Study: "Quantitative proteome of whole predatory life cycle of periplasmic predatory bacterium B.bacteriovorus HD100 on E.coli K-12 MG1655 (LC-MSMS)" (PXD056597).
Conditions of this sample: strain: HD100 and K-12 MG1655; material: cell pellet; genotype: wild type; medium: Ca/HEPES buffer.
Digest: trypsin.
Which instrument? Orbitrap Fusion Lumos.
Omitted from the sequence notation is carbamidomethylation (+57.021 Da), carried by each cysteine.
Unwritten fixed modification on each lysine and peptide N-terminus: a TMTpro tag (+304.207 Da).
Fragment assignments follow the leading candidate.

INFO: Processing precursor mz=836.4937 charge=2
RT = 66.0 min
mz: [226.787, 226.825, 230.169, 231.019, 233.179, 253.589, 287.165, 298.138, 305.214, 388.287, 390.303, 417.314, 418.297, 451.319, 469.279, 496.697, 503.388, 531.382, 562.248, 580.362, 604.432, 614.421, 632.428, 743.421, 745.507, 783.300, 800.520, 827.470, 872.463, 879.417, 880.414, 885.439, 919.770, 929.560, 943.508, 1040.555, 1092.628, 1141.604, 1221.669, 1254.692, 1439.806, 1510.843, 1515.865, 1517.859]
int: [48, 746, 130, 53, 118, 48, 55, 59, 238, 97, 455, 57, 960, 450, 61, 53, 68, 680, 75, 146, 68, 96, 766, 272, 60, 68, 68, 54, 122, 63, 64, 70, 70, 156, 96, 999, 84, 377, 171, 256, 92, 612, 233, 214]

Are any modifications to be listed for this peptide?
No, none to report.

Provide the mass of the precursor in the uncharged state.
M = (m/z − 1.00728) × 2 = 1670.973 Da.

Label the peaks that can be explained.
{"298.138": "int. PAE", "305.214": "intact tag", "390.303": "a1", "418.297": "b1", "451.319": "y1", "503.388": "a2", "531.382": "b2", "580.362": "y2", "604.432": "a3", "614.421": "b3-H2O", "632.428": "b3", "743.421": "y3", "800.520": "b5", "872.463": "y4", "929.560": "b6", "943.508": "y5", "1040.555": "y6", "1092.628": "b7", "1141.604": "y7", "1221.669": "b8", "1254.692": "y8"}

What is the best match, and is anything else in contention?
IITPAEYEK
Est. probability: 0.99

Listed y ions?
y1, y2, y3, y4, y5, y6, y7 and y8.

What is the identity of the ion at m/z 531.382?
m/z 531.382 = b2; the first 2 residues (II), charge 1+.

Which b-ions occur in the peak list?
b1, b2, b3, b5, b6, b7 and b8.

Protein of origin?
3-dehydroquinate synthase C-terminal domain-containing protein (Bd3496, Q6MHP4), residues 82 to 90.